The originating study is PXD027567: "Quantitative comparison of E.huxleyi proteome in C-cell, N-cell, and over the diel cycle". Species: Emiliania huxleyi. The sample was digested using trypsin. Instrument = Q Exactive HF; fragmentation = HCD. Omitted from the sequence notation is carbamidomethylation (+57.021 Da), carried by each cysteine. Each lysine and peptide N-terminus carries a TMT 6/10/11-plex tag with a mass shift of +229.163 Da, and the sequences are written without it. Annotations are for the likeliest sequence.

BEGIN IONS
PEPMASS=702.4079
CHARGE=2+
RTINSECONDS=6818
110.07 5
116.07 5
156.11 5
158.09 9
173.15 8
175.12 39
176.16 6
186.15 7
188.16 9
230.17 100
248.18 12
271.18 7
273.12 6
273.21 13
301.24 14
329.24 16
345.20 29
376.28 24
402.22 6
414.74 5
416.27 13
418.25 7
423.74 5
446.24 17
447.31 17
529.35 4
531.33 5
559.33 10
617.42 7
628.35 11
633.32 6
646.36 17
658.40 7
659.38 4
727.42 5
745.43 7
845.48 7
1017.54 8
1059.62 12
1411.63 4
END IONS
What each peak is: 175.12 (y1); 659.38 (y6); 845.48 (y8); 1059.62 (y10); 345.20 (b1); 446.24 (b2); 559.33 (b3); 646.36 (b4); 745.43 (b5); 1017.54 (b8); 158.09 (y1-17); 271.18 (y2-17); 414.74 (y8-17(2+)); 628.35 (b4-18); 727.42 (b5-18); 418.25 (a2); 531.33 (a3); 273.12 (internal-TGN); 230.17 (cleaved tag)
Interpretation: DTISVTGNVLR
Conf.: firm, 99%
Monoisotopic mass: 1402.7983 Da
Intensity explained: 61%
Bond coverage: 7 of 10
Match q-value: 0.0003
From protein: Isocitrate dehydrogenase, NADP-dependent (IDH1, R1CPY1)
Species: Emiliania huxleyi
Precursor neutral mass: 1402.801 Da